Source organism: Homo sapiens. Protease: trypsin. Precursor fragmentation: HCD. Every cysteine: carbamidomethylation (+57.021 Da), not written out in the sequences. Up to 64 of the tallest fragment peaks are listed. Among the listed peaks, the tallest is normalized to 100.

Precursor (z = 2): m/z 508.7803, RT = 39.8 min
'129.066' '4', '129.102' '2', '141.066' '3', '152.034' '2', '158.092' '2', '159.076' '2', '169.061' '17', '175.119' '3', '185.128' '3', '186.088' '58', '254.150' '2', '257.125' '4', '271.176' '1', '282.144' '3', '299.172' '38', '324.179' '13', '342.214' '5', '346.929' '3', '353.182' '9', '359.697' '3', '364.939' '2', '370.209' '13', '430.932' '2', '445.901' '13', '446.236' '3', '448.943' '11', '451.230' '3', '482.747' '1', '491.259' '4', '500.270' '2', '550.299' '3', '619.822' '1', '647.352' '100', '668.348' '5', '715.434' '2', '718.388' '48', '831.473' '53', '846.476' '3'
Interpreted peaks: 175.119 y1 +R | 451.230 y3 +FQ[Deamidated] | 550.299 y4 +V | 647.352 y5 +P | 324.179 y5²⁺ | 718.388 y6 +A | 359.697 y6²⁺ | 831.473 y7 +L | 186.088 b2 +GQ | 299.172 b3 +L | 370.209 b4 +A | 169.061 b2-NH3 | 282.144 b3-NH3 | 353.182 b4-NH3 | 158.092 a2 | 271.176 a3 | 342.214 a4 | 500.270 precursor-NH3²⁺ | 185.128 LA internal
Match: GQLAPVFQ[Deamidated]R
Certainty: 0.99
Next best: none found
Modifications: deamidation on Q8 | Chemical formula: C46H73N13O13 | Mass error: +1.0 ppm | Protein match: Conserved oligomeric Golgi complex subunit 8 (COG8, Q96MW5) | Species: Homo sapiens | Neutral mass: 1015.546 Da | Residues whose order the peaks leave open: G1-Q2, F7-Q8